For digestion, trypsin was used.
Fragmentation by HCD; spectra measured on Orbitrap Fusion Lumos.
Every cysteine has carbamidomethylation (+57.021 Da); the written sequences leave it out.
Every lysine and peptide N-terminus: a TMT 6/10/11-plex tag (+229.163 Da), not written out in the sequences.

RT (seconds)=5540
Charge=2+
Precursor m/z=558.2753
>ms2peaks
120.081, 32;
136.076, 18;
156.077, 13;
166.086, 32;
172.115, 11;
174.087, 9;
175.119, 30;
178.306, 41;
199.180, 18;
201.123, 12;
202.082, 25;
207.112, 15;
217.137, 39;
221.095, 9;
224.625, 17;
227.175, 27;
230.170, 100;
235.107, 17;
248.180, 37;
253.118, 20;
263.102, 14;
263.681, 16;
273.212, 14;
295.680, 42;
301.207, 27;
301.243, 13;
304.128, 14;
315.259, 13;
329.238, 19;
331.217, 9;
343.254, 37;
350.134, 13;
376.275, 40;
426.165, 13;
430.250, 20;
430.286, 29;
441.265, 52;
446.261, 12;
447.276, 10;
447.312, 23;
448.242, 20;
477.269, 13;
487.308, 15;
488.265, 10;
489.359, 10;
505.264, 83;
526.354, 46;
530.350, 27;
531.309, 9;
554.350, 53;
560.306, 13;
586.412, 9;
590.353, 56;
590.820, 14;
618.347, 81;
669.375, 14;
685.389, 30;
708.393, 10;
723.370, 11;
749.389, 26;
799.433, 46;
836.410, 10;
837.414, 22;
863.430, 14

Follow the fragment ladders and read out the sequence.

Precursor m/z 558.2753 at 2+ works out to 1114.536 Da neutral mass.

From the N-terminus, the b series, with one proton (1.007) as its origin:
b1 301.207: +300.200 = A with the terminal +229.16
b2 448.242: +147.035 = M(+15.99)
b3 505.264: +57.022 = G
b4 618.347: +113.083 = L/I
b5 749.389: +131.042 = M
b6 863.430: +114.041 = N
MH+ - H2O - last b ion: 234.10 = a gap (could be A + Y, or F + S, or H + P, in either order)

Result: AM(ox)GLMN[gap 234.10], incomplete where a mass is shown. Each L may be isoleucine.

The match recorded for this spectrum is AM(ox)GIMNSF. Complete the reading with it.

- SF: calculated 234.100, observed 234.10
Calculated mass 1114.535 Da; observed 1114.536 Da.

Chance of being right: 0.99
What each peak is: 230.170 [cleaved tag]; 505.264 [b3]; 618.347 [b4]; 590.353 [a4]; 554.350 [b4-CH4SO]; 441.265 [b3-CH4SO]; 799.433 [b6-CH4SO]; 120.081 [imm F]; 166.086 [y1]; 685.389 [b5-CH4SO]; 301.207 [b1]; 749.389 [b5]; 448.242 [b2]; 253.118 [y2]; 235.107 [y2-H2O]; 863.430 [b6]; 273.212 [a1]; 477.269 [a3]; 350.134 [y3-NH3]